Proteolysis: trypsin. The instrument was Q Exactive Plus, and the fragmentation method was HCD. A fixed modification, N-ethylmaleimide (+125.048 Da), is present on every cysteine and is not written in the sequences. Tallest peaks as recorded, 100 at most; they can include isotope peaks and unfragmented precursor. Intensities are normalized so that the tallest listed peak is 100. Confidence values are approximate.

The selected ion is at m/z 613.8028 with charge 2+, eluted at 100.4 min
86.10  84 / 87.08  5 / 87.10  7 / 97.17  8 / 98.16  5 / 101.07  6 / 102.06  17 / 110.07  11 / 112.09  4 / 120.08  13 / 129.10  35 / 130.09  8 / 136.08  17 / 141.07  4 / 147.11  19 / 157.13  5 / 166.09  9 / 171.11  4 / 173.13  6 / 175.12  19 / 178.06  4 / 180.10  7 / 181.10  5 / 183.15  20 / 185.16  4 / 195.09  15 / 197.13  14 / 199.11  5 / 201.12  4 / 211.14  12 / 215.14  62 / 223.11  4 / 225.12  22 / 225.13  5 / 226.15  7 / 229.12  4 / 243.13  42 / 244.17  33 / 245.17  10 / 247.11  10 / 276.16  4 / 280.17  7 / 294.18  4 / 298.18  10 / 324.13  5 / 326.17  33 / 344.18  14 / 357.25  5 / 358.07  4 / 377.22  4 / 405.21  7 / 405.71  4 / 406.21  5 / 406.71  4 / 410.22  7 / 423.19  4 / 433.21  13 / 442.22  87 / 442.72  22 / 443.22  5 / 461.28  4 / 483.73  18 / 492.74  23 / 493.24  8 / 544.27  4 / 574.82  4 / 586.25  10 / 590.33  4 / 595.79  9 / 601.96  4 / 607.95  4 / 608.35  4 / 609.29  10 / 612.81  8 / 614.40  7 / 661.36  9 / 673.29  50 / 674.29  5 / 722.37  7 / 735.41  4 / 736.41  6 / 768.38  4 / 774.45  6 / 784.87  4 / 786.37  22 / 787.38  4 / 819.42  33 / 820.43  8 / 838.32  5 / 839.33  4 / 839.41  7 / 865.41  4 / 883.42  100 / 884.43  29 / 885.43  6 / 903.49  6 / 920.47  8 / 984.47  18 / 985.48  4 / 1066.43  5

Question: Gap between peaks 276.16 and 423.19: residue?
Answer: The residue matching the gap of 147.03 is methionine (M) with oxidation, residue mass 147.04.

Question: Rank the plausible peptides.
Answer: ELTPLSYM[Oxidation]EK
Match confidence: 0.99
Could also be: none close

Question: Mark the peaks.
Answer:
* 883.42 = y7
* 442.22 = y7²⁺
* 86.10 = immonium L/I
* 215.14 = a2
* 673.29 = y5
* 243.13 = b2
* 129.10 = y1-H2O
* 326.17 = b3-H2O
* 819.42 = y7-CH4SO
* 884.43 = y7 iso1
* 492.74 = y8²⁺
* 442.72 = y7²⁺ iso1
* 786.37 = y6
* 225.12 = b2-H2O
* 183.15 = PL-CO internal
* 147.11 = y1
* 483.73 = y8-H2O²⁺
* 984.47 = y8
* 136.08 = immonium Y
* 102.06 = a1
* 344.18 = b3
* 433.21 = y7-H2O²⁺
* 211.14 = PL internal
* 609.29 = y5-CH4SO
* 298.18 = PLS internal
* 586.25 = y4
* 920.47 = y8-CH4SO
* 820.43 = y7-CH4SO iso1
* 130.09 = y1-NH3
* 493.24 = y8²⁺ iso1
* 722.37 = y6-CH4SO
* 280.17 = PLS-H2O internal
* 87.10 = immonium L/I iso1
* 410.22 = y7-CH4SO²⁺
* 885.43 = y7 iso2
* 173.13 = LS-CO internal
* 443.22 = y7²⁺ iso2
* 181.10 = TP-H2O internal
* 674.29 = y5 iso1
* 199.11 = TP internal
* 276.16 = y2
* 201.12 = LS internal
* 423.19 = y3
* 171.11 = TP-CO internal
* 787.38 = y6 iso1
* 865.41 = y7-H2O
* 985.48 = y8 iso1

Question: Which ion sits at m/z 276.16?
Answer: At m/z 276.16 the ion is y2, which denotes the last 2 residues (EK), charge 1+.

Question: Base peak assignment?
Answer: Assignment for m/z 883.42: y7, i.e. the last 7 residues (PLSYMEK), charge 1+.

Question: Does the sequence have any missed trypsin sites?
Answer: Zero missed sites.